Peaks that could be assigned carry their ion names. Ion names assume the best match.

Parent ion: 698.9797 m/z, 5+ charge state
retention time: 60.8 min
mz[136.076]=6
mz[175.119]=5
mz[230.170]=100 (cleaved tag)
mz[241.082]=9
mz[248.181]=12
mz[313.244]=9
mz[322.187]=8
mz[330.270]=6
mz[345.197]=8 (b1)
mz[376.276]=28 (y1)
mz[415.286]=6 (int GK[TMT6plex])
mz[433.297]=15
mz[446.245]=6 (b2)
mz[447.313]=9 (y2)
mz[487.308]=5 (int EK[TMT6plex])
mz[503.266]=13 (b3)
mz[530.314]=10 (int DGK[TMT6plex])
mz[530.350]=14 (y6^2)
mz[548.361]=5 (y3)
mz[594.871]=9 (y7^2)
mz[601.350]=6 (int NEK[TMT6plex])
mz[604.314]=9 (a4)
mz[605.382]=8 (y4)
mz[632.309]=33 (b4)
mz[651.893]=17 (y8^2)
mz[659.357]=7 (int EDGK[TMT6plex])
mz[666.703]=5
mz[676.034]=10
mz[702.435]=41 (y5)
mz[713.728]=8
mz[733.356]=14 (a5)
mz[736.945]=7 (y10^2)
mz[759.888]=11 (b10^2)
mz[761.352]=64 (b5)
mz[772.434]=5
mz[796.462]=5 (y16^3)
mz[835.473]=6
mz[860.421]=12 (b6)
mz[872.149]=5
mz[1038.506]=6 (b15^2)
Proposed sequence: [TMT6plex]-DTGEEVEDGK[TMT6plex]IEEEGLNEK[TMT6plex]PGTAK[TMT6plex]
Certainty: 0.99
Formula: C138[13C]16H252N32[15N]4O54
Monoisotopic mass: 3489.8498 Da
Mass error: +3.5 ppm
Intensity explained: 81%
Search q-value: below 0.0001
Protein match: High mobility group nucleosome-binding domain-containing protein 5 (Hmgn5, Q9JL35)
Precursor neutral mass: 3489.862 Da
Stretches of unproven order: E7-D8, G9-K10, I11-E14

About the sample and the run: The sample under study is from Mus musculus. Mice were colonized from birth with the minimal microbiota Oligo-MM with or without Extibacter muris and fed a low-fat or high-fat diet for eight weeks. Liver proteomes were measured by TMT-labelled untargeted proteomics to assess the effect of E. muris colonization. Recorded for this sample: material: liver. enzyme=trypsin. Which instrument? Q Exactive HF.